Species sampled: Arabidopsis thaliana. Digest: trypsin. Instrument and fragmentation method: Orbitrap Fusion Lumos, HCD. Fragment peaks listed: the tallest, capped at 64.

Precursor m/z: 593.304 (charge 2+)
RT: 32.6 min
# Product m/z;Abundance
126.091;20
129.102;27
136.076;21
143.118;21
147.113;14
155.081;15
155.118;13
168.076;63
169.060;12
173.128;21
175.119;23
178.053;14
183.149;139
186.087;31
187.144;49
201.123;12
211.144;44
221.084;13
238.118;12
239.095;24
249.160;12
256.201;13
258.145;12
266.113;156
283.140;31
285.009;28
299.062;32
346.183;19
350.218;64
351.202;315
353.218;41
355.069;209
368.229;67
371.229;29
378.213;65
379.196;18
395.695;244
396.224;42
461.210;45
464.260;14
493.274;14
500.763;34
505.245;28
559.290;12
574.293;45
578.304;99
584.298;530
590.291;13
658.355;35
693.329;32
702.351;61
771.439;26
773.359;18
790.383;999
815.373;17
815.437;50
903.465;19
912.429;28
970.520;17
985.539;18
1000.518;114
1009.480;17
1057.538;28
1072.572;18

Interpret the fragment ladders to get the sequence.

The neutral mass of the precursor (m/z 593.304, 2+) is 1184.593 Da.

Series: y; read from: C-terminus; start: water plus a proton (19.018):
y1 175.119: +156.101 = R
y ion 464.260: +289.141 = a gap, left open
y ion 578.304: +114.044 = N
y ion 693.329: +115.025 = D
y ion 790.383: +97.054 = P
y ion 903.465: +113.082 = L/I
y ion 1000.518: +97.053 = P
y ion 1057.538: +57.020 = G
Remaining mass between the last y ion and MH+: 128.06 = Q

Starting from a proton (1.007), the b series reads from the N-terminus:
b2 186.087: +185.080 = a gap, perhaps A + N, or G + Q
b3 283.140: +97.053 = P
b4 396.224: +113.084 = L/I
b5 493.274: +97.050 = P

These steps get as far as QGPLPDN{289.141}R, leaving the gaps open. Any L could be I.

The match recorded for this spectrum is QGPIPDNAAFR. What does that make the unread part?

- AAF: calculated 289.143, observed 289.141
Calculated mass 1184.594 Da; observed 1184.593 Da.

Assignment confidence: 99%
Identified fragments: 175.119 (y1) | 464.260 (y4) | 578.304 (y5) | 693.329 (y6) | 790.383 (y7) | 395.695 (y7++) | 903.465 (y8) | 1000.518 (y9) | 500.763 (y9++) | 1057.538 (y10) | 186.087 (b2) | 283.140 (b3) | 396.224 (b4) | 493.274 (b5) | 773.359 (y7-NH3) | 168.076 (b2-H2O) | 169.060 (b2-NH3) | 266.113 (b3-NH3) | 378.213 (b4-H2O) | 379.196 (b4-NH3) | 590.291 (b6-H2O) | 368.229 (a4) | 584.298 (prec-H2O++) | 155.081 (GP internal) | 183.149 (PI-CO internal) | 211.144 (PI internal)